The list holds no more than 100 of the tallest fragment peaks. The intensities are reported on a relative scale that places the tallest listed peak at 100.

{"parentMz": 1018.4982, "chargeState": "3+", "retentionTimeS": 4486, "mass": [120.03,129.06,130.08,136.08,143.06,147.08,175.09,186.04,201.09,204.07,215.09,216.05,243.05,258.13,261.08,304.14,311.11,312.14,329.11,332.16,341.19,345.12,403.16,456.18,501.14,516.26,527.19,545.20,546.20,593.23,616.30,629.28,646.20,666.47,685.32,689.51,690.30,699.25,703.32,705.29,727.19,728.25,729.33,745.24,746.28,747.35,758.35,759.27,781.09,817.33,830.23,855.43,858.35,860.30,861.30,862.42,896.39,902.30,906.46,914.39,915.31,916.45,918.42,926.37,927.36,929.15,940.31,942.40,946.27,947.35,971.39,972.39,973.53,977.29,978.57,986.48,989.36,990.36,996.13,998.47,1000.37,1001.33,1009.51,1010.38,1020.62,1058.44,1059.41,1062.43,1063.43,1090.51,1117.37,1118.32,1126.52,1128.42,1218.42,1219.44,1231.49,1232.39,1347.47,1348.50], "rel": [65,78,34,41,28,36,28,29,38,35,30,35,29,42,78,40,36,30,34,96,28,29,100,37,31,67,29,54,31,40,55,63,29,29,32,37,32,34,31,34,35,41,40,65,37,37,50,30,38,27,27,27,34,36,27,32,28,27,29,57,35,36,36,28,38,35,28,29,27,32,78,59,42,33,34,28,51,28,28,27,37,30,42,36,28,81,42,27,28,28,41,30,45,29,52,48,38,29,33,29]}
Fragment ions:
mz,ion
147.08,y1
204.07,y2
261.08,y3
332.16,y4
403.16,y5
516.26,y6
629.28,y7
758.35,y8
914.39,y10
971.39,y11
1058.44,y12
1218.42,y13
1347.47,y14
216.05,b2
545.20,b5
646.20,b6
745.24,b7
860.30,b8
989.36,b9
1117.37,b10
1231.49,b11
616.30,b11 2+
918.42,b16 2+
998.47,b17 2+
186.04,y2-H2O
243.05,y3-H2O
896.39,y10-H2O
527.19,b5-H2O
120.03,immonium F
746.28,b7 iso1
759.27,y8 iso1
915.31,y10 iso1
972.39,y11 iso1
990.36,b9 iso1
1059.41,y12 iso1
1118.32,b10 iso1
1219.44,y13 iso1
1232.39,b11 iso1
1348.50,y14 iso1
Best hit: KSTEVTVDEQNFLSQEC[Carbamidomethyl]SGGVELLAAGGK (prob. 99%)
Precursor mass error: +2.2 ppm
Explained intensity: 47%
Bonds covered: 21 of 28
Protein: Vacuolar ATP synthase subunit E (A0A913WTK4)
Residues: 161-189
Neutral mass: 3052.473 Da
Order taken from the database: K1-S2, T3-V5, F12-Q15, G20-V21

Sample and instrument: The sample material stems from Exaiptasia diaphana. Host fraction separated from symbionts by centrifugation, freeze-dried; proteins from metabolite-extraction pellet by filter-aided prep (SDC, reduction, alkylation, trypsin), C18 desalting; nanoLC C18 gradient, Orbitrap Fusion Lumos DDA top-20 HCD, ion-trap MS2. Sample conditions: material: host tissue fraction (symbionts removed). The peptides come from proteins digested with trypsin. Which instrument and fragmentation? Orbitrap Fusion Lumos and HCD. Expect fragment mass errors of up to 0.5 m/z.